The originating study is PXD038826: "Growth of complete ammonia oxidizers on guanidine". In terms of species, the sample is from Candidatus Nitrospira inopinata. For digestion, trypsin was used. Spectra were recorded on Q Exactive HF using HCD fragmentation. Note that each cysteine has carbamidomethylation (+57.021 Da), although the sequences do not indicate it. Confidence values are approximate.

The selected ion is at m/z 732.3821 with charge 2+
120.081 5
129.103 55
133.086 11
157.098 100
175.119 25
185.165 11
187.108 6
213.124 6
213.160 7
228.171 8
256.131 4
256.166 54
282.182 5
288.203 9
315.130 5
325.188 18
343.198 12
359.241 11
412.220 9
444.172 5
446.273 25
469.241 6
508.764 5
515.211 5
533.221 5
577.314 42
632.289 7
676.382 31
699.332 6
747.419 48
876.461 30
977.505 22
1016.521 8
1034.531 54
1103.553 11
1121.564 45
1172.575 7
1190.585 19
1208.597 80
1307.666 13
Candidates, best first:
#1 (carb)-LVSSGTEAVMSAIR - 0.85
#2 other - 0.15
Modified residues: carbamylation on the N-terminus | Precursor error: +3.2 ppm | Intensity explained: 90% | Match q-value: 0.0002 | Protein match: Glutamate-1-semialdehyde 2,1-aminomutase (hemL, A0A0S4KPV0) | Residues: 140-153 | Stretches of unproven order: none
Assigned peaks:
a1: 129.103
b1: 157.098
y1: 175.119
int. VS: 187.108
a2: 228.171
b2: 256.166
y2: 288.203
b3-H2O: 325.188
b3: 343.198
y3: 359.241
b4-H2O: 412.220
y4: 446.273
b5-H2O: 469.241
y10-H2O++: 508.764
y5: 577.314
y6: 676.382
b7-H2O: 699.332
y7: 747.419
y8: 876.461
y9: 977.505
y10-H2O: 1016.521
y10: 1034.531
y11-H2O: 1103.553
y11: 1121.564
y12-H2O: 1190.585
y12: 1208.597
y13: 1307.666